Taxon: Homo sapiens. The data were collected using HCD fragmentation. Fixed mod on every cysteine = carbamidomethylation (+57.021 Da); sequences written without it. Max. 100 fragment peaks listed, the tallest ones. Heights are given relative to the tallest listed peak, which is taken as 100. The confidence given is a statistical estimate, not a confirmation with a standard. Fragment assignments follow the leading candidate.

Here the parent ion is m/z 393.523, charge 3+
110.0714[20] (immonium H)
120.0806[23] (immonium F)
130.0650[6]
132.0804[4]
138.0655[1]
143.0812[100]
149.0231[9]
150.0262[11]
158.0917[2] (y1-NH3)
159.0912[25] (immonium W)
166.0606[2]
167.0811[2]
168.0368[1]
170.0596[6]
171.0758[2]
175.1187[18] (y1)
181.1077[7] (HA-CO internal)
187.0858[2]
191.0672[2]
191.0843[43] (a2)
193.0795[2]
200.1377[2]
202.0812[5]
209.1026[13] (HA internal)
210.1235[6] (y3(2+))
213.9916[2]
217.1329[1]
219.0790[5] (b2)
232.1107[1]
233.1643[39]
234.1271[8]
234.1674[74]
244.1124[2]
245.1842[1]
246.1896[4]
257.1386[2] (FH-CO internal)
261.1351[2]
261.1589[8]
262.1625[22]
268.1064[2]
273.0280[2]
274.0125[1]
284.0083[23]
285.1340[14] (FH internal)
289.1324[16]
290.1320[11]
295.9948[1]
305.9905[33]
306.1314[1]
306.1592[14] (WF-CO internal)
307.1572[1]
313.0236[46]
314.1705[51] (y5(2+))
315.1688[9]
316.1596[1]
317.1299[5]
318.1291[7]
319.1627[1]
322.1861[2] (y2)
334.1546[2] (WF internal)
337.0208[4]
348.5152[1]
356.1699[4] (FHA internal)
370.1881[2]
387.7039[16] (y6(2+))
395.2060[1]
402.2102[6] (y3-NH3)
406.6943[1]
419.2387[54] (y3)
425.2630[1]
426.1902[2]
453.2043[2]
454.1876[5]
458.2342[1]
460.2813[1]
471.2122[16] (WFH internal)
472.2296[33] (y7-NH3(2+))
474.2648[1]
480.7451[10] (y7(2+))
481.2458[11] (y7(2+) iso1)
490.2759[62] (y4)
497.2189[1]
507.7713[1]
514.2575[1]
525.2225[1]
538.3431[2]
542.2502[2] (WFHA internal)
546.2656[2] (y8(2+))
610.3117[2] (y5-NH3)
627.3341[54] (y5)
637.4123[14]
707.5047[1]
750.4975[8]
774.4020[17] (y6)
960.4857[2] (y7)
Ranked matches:
  SMWFHAPFR | 0.99
Modified residues: none
Monoisotopic mass: 1177.5491 Da
Share of listed intensity explained: 50%
Bond coverage: 8 of 8
From protein: Acyl-coenzyme A thioesterase 8 (ACOT8, O14734)
Observed mass: 1177.547 Da
Residues whose order the peaks leave open: none